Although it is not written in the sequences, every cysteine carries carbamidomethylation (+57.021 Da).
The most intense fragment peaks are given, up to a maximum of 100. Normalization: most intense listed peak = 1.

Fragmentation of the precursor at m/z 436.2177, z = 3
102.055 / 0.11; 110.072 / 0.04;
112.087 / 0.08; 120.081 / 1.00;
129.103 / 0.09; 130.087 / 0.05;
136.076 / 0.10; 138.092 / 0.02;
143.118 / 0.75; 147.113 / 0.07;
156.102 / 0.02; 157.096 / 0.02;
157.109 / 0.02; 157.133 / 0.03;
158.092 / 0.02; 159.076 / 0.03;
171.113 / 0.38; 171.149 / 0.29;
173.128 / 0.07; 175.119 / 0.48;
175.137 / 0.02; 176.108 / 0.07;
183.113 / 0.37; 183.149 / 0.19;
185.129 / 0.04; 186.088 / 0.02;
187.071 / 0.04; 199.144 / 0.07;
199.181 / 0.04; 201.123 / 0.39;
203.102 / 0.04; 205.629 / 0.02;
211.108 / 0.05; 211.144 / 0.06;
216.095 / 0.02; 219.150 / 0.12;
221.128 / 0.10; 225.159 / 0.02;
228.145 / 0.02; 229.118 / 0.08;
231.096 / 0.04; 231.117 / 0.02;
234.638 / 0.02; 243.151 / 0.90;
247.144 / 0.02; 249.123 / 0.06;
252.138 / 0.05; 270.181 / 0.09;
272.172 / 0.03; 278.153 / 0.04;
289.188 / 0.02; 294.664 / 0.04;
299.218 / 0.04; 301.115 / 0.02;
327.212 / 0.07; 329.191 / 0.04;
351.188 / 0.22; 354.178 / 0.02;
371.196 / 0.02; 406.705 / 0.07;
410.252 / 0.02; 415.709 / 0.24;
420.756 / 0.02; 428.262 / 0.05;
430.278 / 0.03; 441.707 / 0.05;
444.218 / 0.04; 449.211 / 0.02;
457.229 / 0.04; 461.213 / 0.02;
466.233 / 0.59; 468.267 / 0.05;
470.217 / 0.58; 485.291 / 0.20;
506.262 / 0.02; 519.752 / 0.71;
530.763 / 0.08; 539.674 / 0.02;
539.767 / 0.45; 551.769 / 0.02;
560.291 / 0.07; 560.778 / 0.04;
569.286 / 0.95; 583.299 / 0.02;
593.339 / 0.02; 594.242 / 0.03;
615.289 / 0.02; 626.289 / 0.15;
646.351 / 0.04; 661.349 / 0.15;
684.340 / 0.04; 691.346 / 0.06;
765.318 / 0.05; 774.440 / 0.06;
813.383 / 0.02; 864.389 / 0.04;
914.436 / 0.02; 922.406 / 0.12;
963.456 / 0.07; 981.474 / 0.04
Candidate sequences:
  EVFTETDGPRR (prob. 99%)
Chemical formula: C55H87N17O20
Calculated monoisotopic mass: 1305.6313 Da
Intensity explained: 45%
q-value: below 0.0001
Protein's organism: Frankia alni
Order not fixed by the main ion series: E1-V2, T6-D7, G8-R10
Explained peaks: 175.119: y1+ | 485.291: y4+ | 243.151: y4++ | 351.188: y6++ | 415.709: y7++ | 466.233: y8++ | 539.767: y9++ | 229.118: b2+ | 157.109: y1-H2O+ | 158.092: y1-NH3+ | 468.267: y4-NH3+ | 234.638: y4-NH3++ | 583.299: y5-NH3+ | 684.340: y6-NH3+ | 813.383: y7-NH3+ | 406.705: y7-H2O++ | 914.436: y8-NH3+ | 457.229: y8-H2O++ | 530.763: y9-H2O++ | 211.108: b2-H2O+ | 102.055: a1+ | 201.123: a2+ | 203.102: internal TE-CO | 219.150: internal VF-CO | 221.128: internal FT-CO | 231.096: internal TE | 247.144: internal VF | 249.123: internal FT | 112.087: R-NH3 immonium | 120.081: F immonium

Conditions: Sample origin: Frankia alni ACN14a. Cleavage enzyme: trypsin. The measurements were made on Q Exactive.